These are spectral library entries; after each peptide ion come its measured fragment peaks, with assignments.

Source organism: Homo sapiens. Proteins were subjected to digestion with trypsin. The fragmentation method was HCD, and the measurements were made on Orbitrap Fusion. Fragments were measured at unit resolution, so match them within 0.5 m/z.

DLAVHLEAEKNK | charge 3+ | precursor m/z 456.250
<peaks>
129.2 / 12 "y1-18"
130.2 / 3
141.2 / 4
143.2 / 4
183.2 / 7
184.1 / 4
201.2 / 100 "a2"
202.1 / 15
229.2 / 17 "b2"
237.2 / 6
251.2 / 4
261.2 / 7 "y2"
300.2 / 3 "b3"
308.3 / 15
309.2 / 4
360.3 / 3
380.3 / 3
389.3 / 4 "y3"
421.3 / 7
424.9 / 5
476.1 / 9 "y8-18^2+ or y8-17^2+"
485.1 / 50 "y8^2+"
485.9 / 9
534.6 / 15 "y9^2+"
535.4 / 6
561.2 / 7
570.2 / 76 "y10^2+"
571.0 / 17
589.3 / 6 "y5"
600.3 / 1
621.4 / 2
622.4 / 1
626.7 / 4 "y11^2+"
631.7 / 1
700.4 / 2
701.4 / 2
718.4 / 9 "y6"
719.4 / 6
750.4 / 2
751.4 / 2
814.5 / 2
831.5 / 12 "y7"
832.5 / 10
833.5 / 2
878.5 / 2
879.5 / 2
968.6 / 3 "y8"
969.5 / 3
993.5 / 1
1010.7 / 1
1011.7 / 1
</peaks>
Estimated confidence: very strong

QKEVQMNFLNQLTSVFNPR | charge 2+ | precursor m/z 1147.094
<peaks>
129.1 / 13
175.2 / 9 "y1"
216.2 / 10
240.2 / 7 "b2-17"
272.2 / 11 "y2"
315.3 / 9
386.2 / 16 "y3 or b3"
485.2 / 18 "b4"
509.1 / 8
512.2 / 11
521.3 / 8
569.2 / 7
586.3 / 85
587.4 / 29
608.2 / 14
609.3 / 9
610.2 / 9
613.6 / 7
632.4 / 13 "y5"
714.5 / 43
715.5 / 19
719.4 / 9 "y6"
720.3 / 8
813.5 / 10
820.5 / 10 "y7"
821.4 / 9
849.4 / 9
850.5 / 10
851.5 / 9
906.4 / 9
926.6 / 19
943.6 / 9
948.5 / 10
993.4 / 13
997.7 / 10
1003.5 / 12
1043.2 / 9
1052.7 / 30
1065.7 / 23
1067.4 / 9
1093.7 / 9
1130.7 / 22
1138.5 / 87 "precursor-18^2+"
1139.3 / 100
1198.7 / 22
1200.8 / 7
1221.5 / 9
1252.0 / 8
1274.3 / 9
1301.3 / 9
1327.8 / 29
1328.6 / 17
1353.9 / 9
1410.0 / 7
1426.9 / 9
1427.8 / 15
1435.8 / 7 "y12"
1490.5 / 9
1540.0 / 8
1542.0 / 7
1550.8 / 8
1661.4 / 8
1668.0 / 8
1681.7 / 8
</peaks>
Estimated confidence: very strong

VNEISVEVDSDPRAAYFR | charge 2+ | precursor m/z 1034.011
<peaks>
129.2 / 7
147.1 / 6
175.2 / 7 "y1"
269.2 / 4
333.3 / 4
343.2 / 5 "b3"
415.3 / 3
440.7 / 25
441.4 / 5
485.3 / 5 "y3"
515.4 / 4 "a5"
535.7 / 4
542.0 / 4 "y9^2+"
543.3 / 5 "b5"
568.3 / 3
586.4 / 10
621.2 / 3
624.3 / 5 "b6-18"
625.3 / 3
642.4 / 4 "b6"
699.1 / 4
704.0 / 3
714.5 / 5
724.4 / 8
732.3 / 7
771.3 / 9 "b7"
776.2 / 4
806.8 / 5
846.8 / 4
863.6 / 7
870.7 / 6 "b8"
880.5 / 100 "y7"
881.5 / 25 "y7 M+1"
971.9 / 8
974.2 / 7
980.3 / 10
981.5 / 14
985.8 / 8
990.4 / 25
1002.1 / 8
1017.9 / 8
1024.5 / 11 "precursor-18^2+"
1115.9 / 3
1125.6 / 4
1162.4 / 4
1169.5 / 7 "b11-18"
1187.6 / 21 "b11"
1188.8 / 6
1209.2 / 5
1218.4 / 4
1254.3 / 4
1265.0 / 3
1268.6 / 4
1293.7 / 4
1307.1 / 3
1335.6 / 4
1345.5 / 5
1370.8 / 6
1384.2 / 6
1408.9 / 5
1412.6 / 4
1441.7 / 4
1496.9 / 3
1530.1 / 3
</peaks>
Estimated confidence: very strong